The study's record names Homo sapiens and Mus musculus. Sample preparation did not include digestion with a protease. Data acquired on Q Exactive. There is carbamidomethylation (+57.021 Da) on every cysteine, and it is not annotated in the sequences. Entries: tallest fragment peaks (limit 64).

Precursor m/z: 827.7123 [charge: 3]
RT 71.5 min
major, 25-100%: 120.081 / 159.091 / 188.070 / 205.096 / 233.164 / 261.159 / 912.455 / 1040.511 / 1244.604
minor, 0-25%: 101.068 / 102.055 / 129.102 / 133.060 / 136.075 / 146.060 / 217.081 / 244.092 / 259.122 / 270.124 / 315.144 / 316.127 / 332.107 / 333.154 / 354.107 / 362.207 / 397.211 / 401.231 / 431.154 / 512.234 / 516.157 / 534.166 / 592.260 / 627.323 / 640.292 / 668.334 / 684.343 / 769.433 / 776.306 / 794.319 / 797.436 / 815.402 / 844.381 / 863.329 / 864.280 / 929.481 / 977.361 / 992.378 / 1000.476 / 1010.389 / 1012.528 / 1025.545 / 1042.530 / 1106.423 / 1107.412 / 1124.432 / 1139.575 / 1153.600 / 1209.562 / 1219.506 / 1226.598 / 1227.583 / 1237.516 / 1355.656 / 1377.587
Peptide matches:
#1 LFTDDSDSENLPFRPEGLDQW [confident]
Elemental formula: C110H157N27O39
Bonds covered: 11 of 20
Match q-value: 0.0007
From protein: Peptide YY (Pyy, Q9EPS2)
Residues: 78-98
Taxon: Mus musculus
Observed mass: 2480.115 Da
Order not fixed by the main ion series: L1-F2, S6-D7, S8-E9, P12-F13, P15-D19
Peaks accounted for: 205.096 = y1, 333.154 = y2, 844.381 = y7, 1000.476 = y8, 1244.604 = y10, 261.159 = b2, 362.207 = b3, 592.260 = b5, 794.319 = b7, 1010.389 = b9, 1124.432 = b10, 1237.516 = b11, 315.144 = y2-18, 316.127 = y2-17, 431.154 = y3-17, 1226.598 = y10-18, 1227.583 = y10-17, 776.306 = b7-18, 992.378 = b9-18, 1106.423 = b10-18, 1107.412 = b10-17, 1219.506 = b11-18, 233.164 = a2, 217.081 = internal TD, 244.092 = internal EN, 332.107 = internal TDD, 401.231 = internal PFR, 512.234 = internal PEGLD, 627.323 = internal PFRPE, 640.292 = internal PEGLDQ, 684.343 = internal PFRPEG, 102.055 = Imm-E, 120.081 = Imm-F, 159.091 = Imm-W